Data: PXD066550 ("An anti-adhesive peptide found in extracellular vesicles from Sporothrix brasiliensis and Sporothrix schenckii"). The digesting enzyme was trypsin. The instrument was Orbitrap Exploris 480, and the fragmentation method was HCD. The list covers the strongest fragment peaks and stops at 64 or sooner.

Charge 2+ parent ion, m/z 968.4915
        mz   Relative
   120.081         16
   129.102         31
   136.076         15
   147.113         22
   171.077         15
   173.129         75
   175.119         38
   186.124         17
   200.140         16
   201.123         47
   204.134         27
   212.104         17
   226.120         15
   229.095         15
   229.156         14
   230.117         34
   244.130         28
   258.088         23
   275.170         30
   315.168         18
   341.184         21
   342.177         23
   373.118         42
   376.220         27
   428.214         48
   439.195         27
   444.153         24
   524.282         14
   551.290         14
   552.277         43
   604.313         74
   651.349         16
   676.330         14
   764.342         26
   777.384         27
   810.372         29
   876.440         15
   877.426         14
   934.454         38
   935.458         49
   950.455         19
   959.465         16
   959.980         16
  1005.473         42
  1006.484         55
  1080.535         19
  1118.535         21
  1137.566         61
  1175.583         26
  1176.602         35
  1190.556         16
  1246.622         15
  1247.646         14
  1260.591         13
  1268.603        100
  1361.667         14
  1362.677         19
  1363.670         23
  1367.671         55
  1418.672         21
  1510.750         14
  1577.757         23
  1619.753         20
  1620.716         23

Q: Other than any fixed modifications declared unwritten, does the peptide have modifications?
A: None.

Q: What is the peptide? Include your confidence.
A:
* QVNNLVMGGFVTSSQAQR: confident, 99%

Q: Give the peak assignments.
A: 1268.603 = y12 | 1137.566 = y11 | 1367.671 = y13 | 1006.484 = y9-17 | 552.277 = b5-17 | 175.119 = y1 | 777.384 = y7 | 439.195 = b4-17 | 1577.757 = y15-17 | 342.177 = b3 | 1080.535 = y10 | 120.081 = imm. F | 651.349 = b6-17 | 959.980 = parent-17(2+) | 959.465 = parent-18(2+) | 200.140 = a2 | 876.440 = y8 | 551.290 = b5-18 | 676.330 = y6

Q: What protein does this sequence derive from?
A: Phosphatidylserine decarboxylase proenzyme 2 (PSD2, A0ABP0BH15, Sporothrix eucalyptigena), residues 773 to 790 (not unique: other genes encoding it, 1).

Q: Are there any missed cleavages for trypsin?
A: Count: 0.